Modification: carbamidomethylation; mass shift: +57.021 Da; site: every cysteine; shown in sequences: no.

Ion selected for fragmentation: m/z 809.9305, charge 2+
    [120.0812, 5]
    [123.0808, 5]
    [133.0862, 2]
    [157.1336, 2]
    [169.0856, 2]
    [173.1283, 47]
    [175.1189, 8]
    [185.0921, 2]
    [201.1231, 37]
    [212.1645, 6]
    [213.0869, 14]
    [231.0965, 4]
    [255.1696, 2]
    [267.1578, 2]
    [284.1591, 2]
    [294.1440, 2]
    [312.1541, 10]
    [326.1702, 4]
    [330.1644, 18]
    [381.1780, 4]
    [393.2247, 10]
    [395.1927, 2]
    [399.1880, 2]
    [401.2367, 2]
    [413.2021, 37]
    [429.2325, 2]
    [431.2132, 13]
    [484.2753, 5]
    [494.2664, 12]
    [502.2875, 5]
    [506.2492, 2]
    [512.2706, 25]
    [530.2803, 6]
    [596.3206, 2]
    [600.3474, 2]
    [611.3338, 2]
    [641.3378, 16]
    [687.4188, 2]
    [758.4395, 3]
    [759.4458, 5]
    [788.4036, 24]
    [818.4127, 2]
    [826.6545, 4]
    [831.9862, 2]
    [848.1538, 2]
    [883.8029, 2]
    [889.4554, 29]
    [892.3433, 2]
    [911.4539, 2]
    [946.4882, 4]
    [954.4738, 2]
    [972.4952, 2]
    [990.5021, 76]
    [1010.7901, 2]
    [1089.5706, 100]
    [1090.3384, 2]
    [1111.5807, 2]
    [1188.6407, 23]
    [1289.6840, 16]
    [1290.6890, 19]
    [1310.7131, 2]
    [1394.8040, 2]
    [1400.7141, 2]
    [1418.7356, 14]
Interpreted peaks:
mz,ion
175.12,y1
393.22,y3
494.27,y4
641.34,y5
788.40,y6
889.46,y7
990.50,y8
1089.57,y9
1188.64,y10
1289.68,y11
1418.74,y12
201.12,b2
330.16,b3
431.21,b4
530.28,b5
972.50,y8-H2O
1400.71,y12-H2O
312.15,b3-H2O
413.20,b4-H2O
512.27,b5-H2O
611.33,b6-H2O
173.13,a2
502.29,a5
213.09,ET-H2O internal
231.10,ET internal
401.24,TVVT internal
429.23,ETVV internal
120.08,imm F
1290.69,y11 iso1
ID: SIETVVTTFFTFAR (confidence 0.99)
Molecular formula: C76H115N17O22; Calculated mass: 1617.8403 Da; From protein: Protein S100-A13 (S100A13, Q99584); Precursor neutral mass: 1617.846 Da; Order not shown by the fragments: S1-I2, F12-A13

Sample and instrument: The biological source of the sample is Homo sapiens. Recorded for this sample: run type: fraction series; strain: HEK293; material: cells; fraction: 13. Precursor fragmentation: HCD.